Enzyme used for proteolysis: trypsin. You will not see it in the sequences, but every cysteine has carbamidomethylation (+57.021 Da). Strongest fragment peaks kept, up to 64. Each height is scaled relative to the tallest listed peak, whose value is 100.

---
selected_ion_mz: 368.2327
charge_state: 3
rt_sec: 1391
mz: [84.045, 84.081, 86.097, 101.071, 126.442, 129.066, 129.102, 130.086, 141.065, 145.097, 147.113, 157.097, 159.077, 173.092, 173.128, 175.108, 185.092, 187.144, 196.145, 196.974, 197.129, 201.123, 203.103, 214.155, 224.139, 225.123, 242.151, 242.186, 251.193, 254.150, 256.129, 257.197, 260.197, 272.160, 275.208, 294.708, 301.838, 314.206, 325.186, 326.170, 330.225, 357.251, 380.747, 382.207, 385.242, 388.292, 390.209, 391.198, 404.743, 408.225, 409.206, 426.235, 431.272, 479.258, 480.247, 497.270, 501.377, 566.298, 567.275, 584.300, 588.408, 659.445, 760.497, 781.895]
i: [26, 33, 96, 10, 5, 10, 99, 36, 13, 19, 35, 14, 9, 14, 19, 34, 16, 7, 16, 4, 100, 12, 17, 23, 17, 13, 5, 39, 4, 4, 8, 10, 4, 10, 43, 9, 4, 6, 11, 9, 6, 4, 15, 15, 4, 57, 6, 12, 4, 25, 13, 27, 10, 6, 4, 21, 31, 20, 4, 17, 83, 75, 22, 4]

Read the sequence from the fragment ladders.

The 3+ precursor at m/z 368.2327 corresponds to a neutral mass of 1101.676 Da.

y series, read from the C-terminus, starting from water plus a proton (19.018):
y1 147.113: +128.095 = K
y2 275.208: +128.095 = K
y3 388.292: +113.084 = L/I
y4 501.377: +113.085 = L/I
y5 588.408: +87.031 = S
y6 659.445: +71.037 = A
y7 760.497: +101.052 = T
The whole peptide (MH+) lies 342.19 above the last y ion, matching perhaps R + W (order unknown)

Putting the steps together: {342.19}TASLLKK. This is not a full sequence. L is written for L/I.

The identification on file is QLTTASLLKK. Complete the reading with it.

342.19 Da is QLT, whose residues add up to 342.190.
Calculated mass 1101.676 Da; observed 1101.676 Da.

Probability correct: 0.99
Peak annotations:
* 84.045 = imm(Q-NH3)
* 84.081 = imm(K-NH3)
* 86.097 = imm(L/I)
* 101.071 = a1
* 129.102 = y1-H2O
* 130.086 = y1-NH3
* 141.065 = AS-H2O internal
* 145.097 = TA-CO internal
* 147.113 = y1
* 159.077 = AS internal
* 173.092 = TA internal
* 173.128 = SL-CO internal
* 175.108 = TT-CO internal
* 185.092 = TT-H2O internal
* 201.123 = SL internal
* 203.103 = TT internal
* 214.155 = a2
* 224.139 = b2-H2O
* 225.123 = b2-NH3
* 242.151 = b2
* 242.186 = LK internal
* 251.193 = y4^2+
* 254.150 = ASL-H2O internal
* 257.197 = y2-H2O
* 272.160 = ASL internal
* 275.208 = y2
* 294.708 = y5^2+
* 314.206 = SLL internal
* 325.186 = b3-H2O
* 326.170 = b3-NH3
* 330.225 = y6^2+
* 380.747 = y7^2+
* 385.242 = ASLL internal
* 388.292 = y3
* 426.235 = b4-H2O
* 431.272 = y8^2+
* 497.270 = b5-H2O
* 501.377 = y4
* 584.300 = b6-H2O
* 588.408 = y5
* 659.445 = y6
* 760.497 = y7